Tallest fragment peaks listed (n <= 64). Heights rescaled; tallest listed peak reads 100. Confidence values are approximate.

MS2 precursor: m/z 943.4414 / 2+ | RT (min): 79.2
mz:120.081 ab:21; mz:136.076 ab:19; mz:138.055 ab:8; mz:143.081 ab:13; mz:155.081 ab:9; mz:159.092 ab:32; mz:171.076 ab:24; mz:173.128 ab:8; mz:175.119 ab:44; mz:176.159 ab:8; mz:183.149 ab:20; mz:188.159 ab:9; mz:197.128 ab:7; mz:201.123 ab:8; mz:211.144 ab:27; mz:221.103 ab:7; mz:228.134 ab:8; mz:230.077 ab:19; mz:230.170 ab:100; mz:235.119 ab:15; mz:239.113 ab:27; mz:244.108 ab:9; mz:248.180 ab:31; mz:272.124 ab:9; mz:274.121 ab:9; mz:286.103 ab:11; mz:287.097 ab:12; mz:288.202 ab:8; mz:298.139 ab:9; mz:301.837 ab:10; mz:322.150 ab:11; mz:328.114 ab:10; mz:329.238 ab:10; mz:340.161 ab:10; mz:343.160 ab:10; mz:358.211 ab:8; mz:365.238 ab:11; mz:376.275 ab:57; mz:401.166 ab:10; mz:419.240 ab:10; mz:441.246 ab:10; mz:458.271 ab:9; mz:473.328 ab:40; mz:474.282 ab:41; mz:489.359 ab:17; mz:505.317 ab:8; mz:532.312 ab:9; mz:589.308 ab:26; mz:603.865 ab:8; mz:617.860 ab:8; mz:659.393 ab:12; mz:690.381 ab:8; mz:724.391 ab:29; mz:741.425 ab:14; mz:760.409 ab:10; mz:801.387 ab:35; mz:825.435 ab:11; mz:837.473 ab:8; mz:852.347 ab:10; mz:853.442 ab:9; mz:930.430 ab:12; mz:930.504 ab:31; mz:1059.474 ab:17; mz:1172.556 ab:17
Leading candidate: INDGWQLEEPDDWLR
Match confidence: confident
Other possibilities: -
Modified residues: none; Formula: C84H120N22O28; Monoisotopic mass: 1884.8642 Da; Explained intensity: 25%; Bond coverage: 10 of 14; Protein match: Alpha-1,4 glucan phosphorylase (Pyg, A0A4P2VS78); Position in protein: 172-186; Measured neutral mass: 1884.868 Da
Labelled peaks:
- 175.119: y(1)
- 474.282: y(3)
- 801.387: y(6)
- 159.092: immonium W
- 589.308: y(4)
- 1172.556: y(9)
- 1059.474: y(8)
- 930.430: y(7)
- 287.097: int. NDG
- 343.160: b(3)
- 328.114: int. PDD
- 228.134: b(2)
- 288.202: y(2)

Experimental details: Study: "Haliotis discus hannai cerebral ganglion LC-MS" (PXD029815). Biological source: Haliotis discus hannai. Sample conditions: run type: fraction series; material: cerebral ganglion; time of day: 00:00 (group D) and 12:00 (group L) mixed in TMT set. The proteins underwent trypsin digestion. Instrument: LTQ FT, HCD.